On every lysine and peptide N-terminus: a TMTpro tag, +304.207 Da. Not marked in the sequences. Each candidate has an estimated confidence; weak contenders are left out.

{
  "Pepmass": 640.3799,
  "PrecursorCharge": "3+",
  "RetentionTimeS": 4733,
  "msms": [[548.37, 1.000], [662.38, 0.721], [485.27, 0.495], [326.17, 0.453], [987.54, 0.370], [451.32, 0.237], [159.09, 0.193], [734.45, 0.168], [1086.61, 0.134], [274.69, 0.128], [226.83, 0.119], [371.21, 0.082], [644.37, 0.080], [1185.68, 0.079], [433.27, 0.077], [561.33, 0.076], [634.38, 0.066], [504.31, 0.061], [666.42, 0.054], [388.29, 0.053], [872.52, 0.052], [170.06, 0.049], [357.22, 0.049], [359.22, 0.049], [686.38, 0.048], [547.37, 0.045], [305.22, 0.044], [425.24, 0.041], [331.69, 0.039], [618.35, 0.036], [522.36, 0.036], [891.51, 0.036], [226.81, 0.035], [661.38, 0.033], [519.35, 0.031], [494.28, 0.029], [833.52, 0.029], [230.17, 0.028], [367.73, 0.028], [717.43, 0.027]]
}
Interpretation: QAGTPIDVVWPK
Probability correct: 99%
Also possible: nothing close
Share of listed intensity explained: 76%; Bonds covered: 10 of 11; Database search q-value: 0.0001; Precursor neutral mass: 1918.118 Da
Ions assigned:
- 159.09: imm(W)
- 274.69: y2(2+)
- 305.22: cleaved tag
- 326.17: internal-PID
- 359.22: y3-17(2+)
- 367.73: y3(2+)
- 425.24: internal-PIDV
- 433.27: b1
- 451.32: y1
- 504.31: b2
- 548.37: y2
- 561.33: b3
- 634.38: precursor-18(3+)
- 644.37: b4-18
- 662.38: b4
- 717.43: y3-17
- 734.45: y3
- 833.52: y4
- 872.52: b6
- 987.54: b7
- 1086.61: b8
- 1185.68: b9

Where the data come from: Proteins were subjected to digestion with trypsin. Measurements were performed with Orbitrap Fusion Lumos as the instrument.